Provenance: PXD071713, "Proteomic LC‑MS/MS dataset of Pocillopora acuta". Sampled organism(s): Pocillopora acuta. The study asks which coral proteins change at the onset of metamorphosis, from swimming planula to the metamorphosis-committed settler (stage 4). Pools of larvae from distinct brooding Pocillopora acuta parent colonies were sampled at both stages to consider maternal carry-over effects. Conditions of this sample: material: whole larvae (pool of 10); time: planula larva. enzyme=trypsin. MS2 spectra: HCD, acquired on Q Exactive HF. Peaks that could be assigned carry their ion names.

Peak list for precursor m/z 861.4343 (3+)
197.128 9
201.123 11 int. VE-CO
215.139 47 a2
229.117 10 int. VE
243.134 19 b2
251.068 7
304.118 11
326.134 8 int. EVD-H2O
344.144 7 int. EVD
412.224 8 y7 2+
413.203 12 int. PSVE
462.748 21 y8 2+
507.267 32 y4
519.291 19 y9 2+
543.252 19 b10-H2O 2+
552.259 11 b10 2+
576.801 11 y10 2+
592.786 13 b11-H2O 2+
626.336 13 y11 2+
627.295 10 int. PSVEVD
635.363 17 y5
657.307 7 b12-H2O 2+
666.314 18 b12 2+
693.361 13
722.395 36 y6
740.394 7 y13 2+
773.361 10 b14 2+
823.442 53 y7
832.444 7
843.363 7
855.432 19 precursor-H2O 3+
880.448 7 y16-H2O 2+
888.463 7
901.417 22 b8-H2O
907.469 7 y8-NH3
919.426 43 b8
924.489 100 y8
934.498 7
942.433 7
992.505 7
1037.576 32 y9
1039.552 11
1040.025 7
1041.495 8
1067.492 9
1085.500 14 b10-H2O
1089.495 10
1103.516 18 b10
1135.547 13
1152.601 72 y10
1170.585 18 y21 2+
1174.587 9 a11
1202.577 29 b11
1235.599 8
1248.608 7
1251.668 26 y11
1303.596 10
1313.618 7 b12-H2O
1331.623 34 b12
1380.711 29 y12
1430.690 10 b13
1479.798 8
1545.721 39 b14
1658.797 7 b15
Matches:
- EIFDSRGNPSVEVDITTSKGQFR (confident, 99%)
Chemical formula: C111H176N32O39
Calculated mass: 2581.2772 Da
Precursor error: +1.5 ppm
Matched intensity: 85%
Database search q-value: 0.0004
Protein: Enolase (PMEA_00028253, A0AAU9XQJ5)
Protein positions: 50-72
Neutral mass: 2581.281 Da
Stretches of unproven order: E1-I2, F3-N8, P9-S10, G20-R23